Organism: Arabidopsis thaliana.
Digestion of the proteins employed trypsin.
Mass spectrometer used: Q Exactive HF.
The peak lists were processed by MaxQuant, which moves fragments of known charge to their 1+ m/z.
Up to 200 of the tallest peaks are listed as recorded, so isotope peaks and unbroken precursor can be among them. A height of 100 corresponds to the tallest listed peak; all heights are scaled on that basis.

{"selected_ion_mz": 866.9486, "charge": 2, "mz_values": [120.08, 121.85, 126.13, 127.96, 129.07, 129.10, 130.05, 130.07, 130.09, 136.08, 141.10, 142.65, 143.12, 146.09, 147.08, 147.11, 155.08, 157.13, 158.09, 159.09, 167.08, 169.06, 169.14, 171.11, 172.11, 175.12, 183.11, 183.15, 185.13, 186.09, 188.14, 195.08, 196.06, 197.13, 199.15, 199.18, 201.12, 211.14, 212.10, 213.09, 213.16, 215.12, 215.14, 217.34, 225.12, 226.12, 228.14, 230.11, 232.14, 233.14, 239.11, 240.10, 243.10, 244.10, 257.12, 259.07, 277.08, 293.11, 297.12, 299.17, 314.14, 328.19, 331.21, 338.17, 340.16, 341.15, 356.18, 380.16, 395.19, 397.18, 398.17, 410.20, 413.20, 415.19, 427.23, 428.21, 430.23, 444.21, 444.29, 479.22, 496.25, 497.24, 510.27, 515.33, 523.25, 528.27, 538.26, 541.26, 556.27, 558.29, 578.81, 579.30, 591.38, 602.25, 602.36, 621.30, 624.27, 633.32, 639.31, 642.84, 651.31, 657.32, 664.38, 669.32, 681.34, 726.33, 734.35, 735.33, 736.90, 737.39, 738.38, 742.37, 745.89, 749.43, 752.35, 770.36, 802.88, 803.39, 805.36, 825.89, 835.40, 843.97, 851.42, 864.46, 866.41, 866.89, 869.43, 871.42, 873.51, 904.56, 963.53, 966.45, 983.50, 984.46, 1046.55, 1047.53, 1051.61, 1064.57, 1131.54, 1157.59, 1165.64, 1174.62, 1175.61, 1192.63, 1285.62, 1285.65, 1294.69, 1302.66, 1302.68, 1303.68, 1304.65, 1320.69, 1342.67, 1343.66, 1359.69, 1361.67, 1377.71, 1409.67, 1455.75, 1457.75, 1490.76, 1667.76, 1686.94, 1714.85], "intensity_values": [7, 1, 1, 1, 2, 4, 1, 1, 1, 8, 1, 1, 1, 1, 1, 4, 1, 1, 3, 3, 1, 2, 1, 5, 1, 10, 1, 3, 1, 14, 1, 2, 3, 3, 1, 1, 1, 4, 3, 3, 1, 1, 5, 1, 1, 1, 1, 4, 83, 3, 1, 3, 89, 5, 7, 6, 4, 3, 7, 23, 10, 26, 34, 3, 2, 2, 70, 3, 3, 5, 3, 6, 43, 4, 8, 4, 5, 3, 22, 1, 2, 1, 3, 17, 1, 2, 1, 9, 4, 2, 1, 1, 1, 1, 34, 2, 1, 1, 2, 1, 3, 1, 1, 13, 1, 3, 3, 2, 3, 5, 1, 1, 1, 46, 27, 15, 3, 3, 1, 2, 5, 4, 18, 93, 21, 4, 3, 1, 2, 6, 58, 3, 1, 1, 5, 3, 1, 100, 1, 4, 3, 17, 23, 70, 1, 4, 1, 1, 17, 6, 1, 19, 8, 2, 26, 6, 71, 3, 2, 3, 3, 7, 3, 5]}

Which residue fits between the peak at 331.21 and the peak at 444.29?
A gap of 113.08 fits leucine or isoleucine (L/I), residue mass 113.08.

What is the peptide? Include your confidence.
- [+42.0106]-AELGQQTVDFSALVGR | very strong

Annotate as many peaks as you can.
175.12 y1, 232.14 y2, 331.21 y3, 444.29 y4, 515.33 y5, 602.36 y6, 749.43 y7, 864.46 y8, 963.53 y9, 1064.57 y10, 1192.63 y11, 1320.69 y12, 1377.71 y13, 745.89 y14^2, 243.10 b2, 356.18 b3, 413.20 b4, 541.26 b5, 669.32 b6, 770.36 b7, 869.43 b8, 984.46 b9, 158.09 y1-NH3, 215.12 y2-NH3, 1174.62 y11-H2O, 1175.61 y11-NH3, 1302.68 y12-H2O, 736.90 y14-H2O^2, 737.39 y14-NH3^2, 338.17 b3-H2O, 395.19 b4-H2O, 523.25 b5-H2O, 651.31 b6-H2O, 752.35 b7-H2O, 851.42 b8-H2O, 966.45 b9-H2O, 328.19 a3, 742.37 a7, 143.12 internal-LG-CO, 157.13 internal-AL-CO, 171.11 internal-LG, 183.11 internal-TV-H2O, 185.13 internal-AL, 186.09 internal-GQ, 201.12 internal-TV, 212.10 internal-QT-H2O, 213.16 internal-LV, 230.11 internal-QT, 257.12 internal-QQ, 299.17 internal-LGQ, 314.14 internal-GQQ, 415.19 internal-GQQT, 427.23 internal-LGQQ, 428.21 internal-ELGQ, 120.08 immonium F, 233.14 y2+i, 244.10 b2+i, 1303.68 y12-H2O+i